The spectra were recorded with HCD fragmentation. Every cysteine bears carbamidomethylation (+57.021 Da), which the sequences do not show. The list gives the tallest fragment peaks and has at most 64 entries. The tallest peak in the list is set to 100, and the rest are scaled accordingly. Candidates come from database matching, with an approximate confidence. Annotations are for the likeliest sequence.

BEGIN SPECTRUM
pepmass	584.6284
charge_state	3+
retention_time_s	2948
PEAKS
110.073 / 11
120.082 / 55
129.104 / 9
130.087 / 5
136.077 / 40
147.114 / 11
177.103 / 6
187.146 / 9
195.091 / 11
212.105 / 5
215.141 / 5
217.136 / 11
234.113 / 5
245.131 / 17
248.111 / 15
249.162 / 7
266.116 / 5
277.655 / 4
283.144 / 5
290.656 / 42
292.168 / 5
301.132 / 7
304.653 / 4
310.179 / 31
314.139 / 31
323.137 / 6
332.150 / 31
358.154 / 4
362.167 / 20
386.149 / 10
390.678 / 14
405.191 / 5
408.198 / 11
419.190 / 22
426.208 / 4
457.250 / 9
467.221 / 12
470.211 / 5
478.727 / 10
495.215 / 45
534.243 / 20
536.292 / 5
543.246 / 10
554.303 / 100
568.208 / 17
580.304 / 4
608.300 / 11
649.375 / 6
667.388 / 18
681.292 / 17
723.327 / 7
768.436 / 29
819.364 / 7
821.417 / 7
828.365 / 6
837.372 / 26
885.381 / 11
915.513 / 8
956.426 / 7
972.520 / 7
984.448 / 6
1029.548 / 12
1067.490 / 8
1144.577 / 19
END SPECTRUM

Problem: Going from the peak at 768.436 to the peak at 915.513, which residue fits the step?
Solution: The observed gap, 147.077, agrees with the residue mass of phenylalanine (F), 147.068.

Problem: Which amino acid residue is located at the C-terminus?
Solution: K, lysine.

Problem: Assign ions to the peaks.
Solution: 110.073 imm(H), 120.082 imm(F), 129.104 y1-H2O, 130.087 y1-NH3, 136.077 imm(Y), 147.114 y1, 187.146 internal TL-CO, 195.091 b2, 215.141 internal TL, 217.136 internal PF-CO, 245.131 internal PF, 248.111 b4++, 277.655 y4++, 292.168 y2-H2O, 301.132 internal HY, 304.653 b5++, 310.179 y2, 314.139 b3-H2O, 332.150 b3, 358.154 internal GHY, 362.167 b6++, 390.678 b7++, 408.198 internal PFY, 419.190 b8++, 457.250 y3, 467.221 a4, 495.215 b4, 534.243 b10-H2O++, 536.292 y4-H2O, 543.246 b10++, 554.303 y4, 580.304 a5, 608.300 b5, 667.388 y5, 723.327 b6, 768.436 y6, 819.364 b8-H2O, 837.372 b8, 915.513 y7, 972.520 y8, 984.448 b9, 1029.548 y9, 1144.577 y10

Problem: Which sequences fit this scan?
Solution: {"HGHYIDGGFTLPFYK": "very high"}